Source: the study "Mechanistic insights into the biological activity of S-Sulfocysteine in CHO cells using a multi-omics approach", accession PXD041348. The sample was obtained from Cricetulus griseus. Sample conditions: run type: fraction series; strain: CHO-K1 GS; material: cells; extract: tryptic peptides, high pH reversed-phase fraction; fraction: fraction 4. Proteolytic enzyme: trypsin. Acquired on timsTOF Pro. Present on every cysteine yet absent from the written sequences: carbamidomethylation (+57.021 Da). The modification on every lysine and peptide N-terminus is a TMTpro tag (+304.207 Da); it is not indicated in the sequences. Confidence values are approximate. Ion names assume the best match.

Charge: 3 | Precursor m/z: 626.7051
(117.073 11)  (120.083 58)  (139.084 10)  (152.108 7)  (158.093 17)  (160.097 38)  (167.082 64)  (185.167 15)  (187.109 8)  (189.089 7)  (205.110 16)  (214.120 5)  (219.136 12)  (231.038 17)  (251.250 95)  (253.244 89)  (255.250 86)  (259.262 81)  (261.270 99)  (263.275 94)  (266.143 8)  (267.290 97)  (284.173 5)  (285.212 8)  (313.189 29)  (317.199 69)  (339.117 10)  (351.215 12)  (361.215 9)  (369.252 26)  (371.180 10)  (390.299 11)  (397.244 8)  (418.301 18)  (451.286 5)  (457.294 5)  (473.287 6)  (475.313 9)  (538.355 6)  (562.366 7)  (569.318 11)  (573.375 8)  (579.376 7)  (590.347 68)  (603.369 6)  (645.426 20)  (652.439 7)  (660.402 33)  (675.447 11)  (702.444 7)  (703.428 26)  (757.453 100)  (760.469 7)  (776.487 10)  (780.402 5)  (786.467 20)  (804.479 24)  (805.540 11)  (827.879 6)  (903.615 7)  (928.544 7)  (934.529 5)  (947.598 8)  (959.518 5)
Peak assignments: 361.22 [y3], 573.38 [y5], 660.40 [y6], 757.45 [y7], 418.30 [b1], 475.31 [b2], 590.35 [b3], 703.43 [b4], 804.48 [b5], 158.09 [y1-NH3], 786.47 [b5-H2O], 390.30 [a1], 776.49 [a5], 397.24 [internal IPSV], 120.08 [imm. F]
Proposed peptide: LGDLTFGIPSVIVSR
Reliability: very strong
Lower-ranked matches: none
Mods: only the fixed ones
Elemental formula: C80[13C]7H145N19[15N]2O24
Matched intensity: 26%
Bonds covered: 9 of 14
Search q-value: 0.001
Measured neutral mass: 1877.093 Da